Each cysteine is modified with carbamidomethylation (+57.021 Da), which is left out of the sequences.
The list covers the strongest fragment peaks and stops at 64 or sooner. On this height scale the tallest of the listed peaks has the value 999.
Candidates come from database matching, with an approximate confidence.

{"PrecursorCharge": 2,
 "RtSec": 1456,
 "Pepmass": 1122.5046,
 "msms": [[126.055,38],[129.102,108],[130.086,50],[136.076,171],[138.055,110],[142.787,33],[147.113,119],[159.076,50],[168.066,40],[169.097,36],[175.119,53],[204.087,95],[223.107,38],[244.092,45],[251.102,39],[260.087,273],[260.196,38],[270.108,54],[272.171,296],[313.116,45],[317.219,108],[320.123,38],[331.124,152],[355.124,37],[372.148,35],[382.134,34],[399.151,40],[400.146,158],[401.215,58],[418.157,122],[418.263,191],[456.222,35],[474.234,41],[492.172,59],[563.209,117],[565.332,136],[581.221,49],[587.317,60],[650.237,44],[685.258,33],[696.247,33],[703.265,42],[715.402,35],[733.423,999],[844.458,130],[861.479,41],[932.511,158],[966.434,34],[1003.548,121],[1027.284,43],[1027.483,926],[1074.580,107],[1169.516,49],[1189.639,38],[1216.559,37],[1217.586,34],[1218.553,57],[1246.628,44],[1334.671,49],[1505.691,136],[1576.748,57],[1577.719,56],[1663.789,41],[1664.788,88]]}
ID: SGDASYSAGDSGDAAAQPAFTGIK
How sure: 0.99
PTMs: none | Chemical formula: C94H142N26O38 | Calculated mass: 2242.9978 Da | Share of listed intensity explained: 60% | Bonds covered: 17 of 23 | From protein: Band 4.1-like protein 3 (EPB41L3, Q9Y2J2) | Protein positions: 867-890 | Organism: Homo sapiens | Observed mass: 2242.995 Da | Order taken from the database: S1-D3, A8-S11, P18-A19
Fragment matches:
- y1-H2O, 129.102
- y1-NH3, 130.086
- Y immonium, 136.076
- y1, 147.113
- AS internal, 159.076
- PA internal, 169.097
- SY-CO internal, 223.107
- GDA internal, 244.092
- SY internal, 251.102
- b3, 260.087
- y2, 260.196
- b4-H2O, 313.116
- y3, 317.219
- b4, 331.124
- b5-H2O, 400.146
- b5, 418.157
- y4, 418.263
- PAFTG internal, 474.234
- b6-H2O, 563.209
- y5, 565.332
- b6, 581.221
- PAFTGI internal, 587.317
- b7-H2O, 650.237
- y7-H2O, 715.402
- y7, 733.423
- y8-NH3, 844.458
- y8, 861.479
- y9, 932.511
- y10, 1003.548
- y11, 1074.580
- y12, 1189.639
- y13, 1246.628
- y17, 1576.748
- y18, 1663.789

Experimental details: The sample originates from Homo sapiens. Sample details: run type: fraction series; material: post-mortem brain tissue; clinical group: dementia; fraction: ERLIC fraction 13. These are HCD spectra.